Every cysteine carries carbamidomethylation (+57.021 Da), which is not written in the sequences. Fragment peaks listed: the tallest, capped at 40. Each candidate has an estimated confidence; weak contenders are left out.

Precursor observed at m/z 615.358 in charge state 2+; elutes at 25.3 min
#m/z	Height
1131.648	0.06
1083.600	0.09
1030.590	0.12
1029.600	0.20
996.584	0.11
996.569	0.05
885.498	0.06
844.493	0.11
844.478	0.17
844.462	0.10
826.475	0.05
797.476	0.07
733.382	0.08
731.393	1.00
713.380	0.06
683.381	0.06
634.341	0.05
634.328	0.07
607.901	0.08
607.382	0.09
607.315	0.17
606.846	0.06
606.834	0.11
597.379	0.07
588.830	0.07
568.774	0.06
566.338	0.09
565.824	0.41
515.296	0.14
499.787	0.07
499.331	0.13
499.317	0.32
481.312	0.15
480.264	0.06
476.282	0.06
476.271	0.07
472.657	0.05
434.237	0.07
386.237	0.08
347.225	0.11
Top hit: VTGKLPASELSK, 99%
PTMs: none; Backbone bonds with an ion: 9 of 11; From protein: Elongation factor 2 (NEF87_001175, A0ABY6HN09); Protein positions: 677-688; Precursor neutral mass: 1228.701 Da
Fragment assignments: y3 at 347.225; y4 at 476.271; y6 at 634.341; y7 at 731.393; y8 at 844.478; y10 at 1029.600; y10^2+ at 515.296; y11^2+ at 565.824; b4 at 386.237; b5 at 499.331; b10 at 996.569; b11 at 1083.600; y7-18 at 713.380; y8-18 at 826.475; b5-18 at 481.312; precursor-17^2+ at 606.846

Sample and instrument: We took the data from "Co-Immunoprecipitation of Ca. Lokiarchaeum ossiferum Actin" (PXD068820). The sample was prepared from Candidatus Lokiarchaeum ossiferum. Sample details: material: formaldehyde-crosslinked cell lysate; treatment: anti-Lokiactin antibody pull-down; extract: immunoprecipitation, on-bead digest. Digest: trypsin. These spectra were measured on timsTOF HT.